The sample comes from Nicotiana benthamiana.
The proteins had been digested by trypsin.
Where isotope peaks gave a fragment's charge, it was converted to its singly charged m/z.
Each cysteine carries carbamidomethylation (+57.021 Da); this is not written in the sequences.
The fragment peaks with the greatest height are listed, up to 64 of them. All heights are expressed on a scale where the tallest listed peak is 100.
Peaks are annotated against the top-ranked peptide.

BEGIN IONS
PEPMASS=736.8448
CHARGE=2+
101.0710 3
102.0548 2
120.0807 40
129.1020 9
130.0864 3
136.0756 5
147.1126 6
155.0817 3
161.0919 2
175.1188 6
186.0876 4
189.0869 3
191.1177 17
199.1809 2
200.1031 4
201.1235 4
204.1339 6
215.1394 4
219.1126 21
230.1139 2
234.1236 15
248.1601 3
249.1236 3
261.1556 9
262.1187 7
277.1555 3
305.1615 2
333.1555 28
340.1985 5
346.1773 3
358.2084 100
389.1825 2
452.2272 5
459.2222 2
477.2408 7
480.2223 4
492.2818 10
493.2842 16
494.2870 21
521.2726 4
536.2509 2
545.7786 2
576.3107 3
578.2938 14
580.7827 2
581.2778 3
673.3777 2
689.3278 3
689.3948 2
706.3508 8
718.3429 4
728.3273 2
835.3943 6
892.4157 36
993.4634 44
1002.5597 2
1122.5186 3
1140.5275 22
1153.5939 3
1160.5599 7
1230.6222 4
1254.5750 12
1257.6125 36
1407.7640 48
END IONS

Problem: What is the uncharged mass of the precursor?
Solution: In daltons, 1471.675, from (m/z − 1.00728) × 2.

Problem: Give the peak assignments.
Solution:
| m/z | ion |
|---|---|
| 147.1126 | y1 |
| 204.1339 | y2 |
| 261.1556 | y3 |
| 358.2084 | y4 |
| 521.2726 | y5 |
| 578.2938 | y6 |
| 706.3508 | y7 |
| 835.3943 | y8 |
| 892.4157 | y9 |
| 993.4634 | y10 |
| 1140.5275 | y11 |
| 1254.5750 | y12 |
| 219.1126 | b2 |
| 333.1555 | b3 |
| 480.2223 | b4 |
| 129.1020 | y1-H2O |
| 130.0864 | y1-NH3 |
| 340.1985 | y4-H2O |
| 689.3278 | y7-NH3 |
| 1122.5186 | y11-H2O |
| 191.1177 | a2 |
| 305.1615 | a3 |
| 452.2272 | a4 |
| 728.3273 | precursor-NH3++ |
| 155.0817 | int. PG |
| 186.0876 | int. AN |
| 234.1236 | int. NF-CO |
| 249.1236 | int. FT |
| 262.1187 | int. NF |
| 101.0710 | immonium Q |
| 102.0548 | immonium E |
| 120.0807 | immonium F |
| 136.0756 | immonium Y |

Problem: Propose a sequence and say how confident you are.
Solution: FANFTGEQGYPGGK, 99%

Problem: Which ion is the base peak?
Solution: The peak at m/z 358.2084 is assigned to y4, which represents the last 4 residues (PGGK), charge 1+.

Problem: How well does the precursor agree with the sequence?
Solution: Since the calculated m/z is 736.8439, the error works out to +1.3 ppm.

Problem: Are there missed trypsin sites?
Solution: No missed cleavages.

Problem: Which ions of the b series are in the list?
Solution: b2, b3 and b4.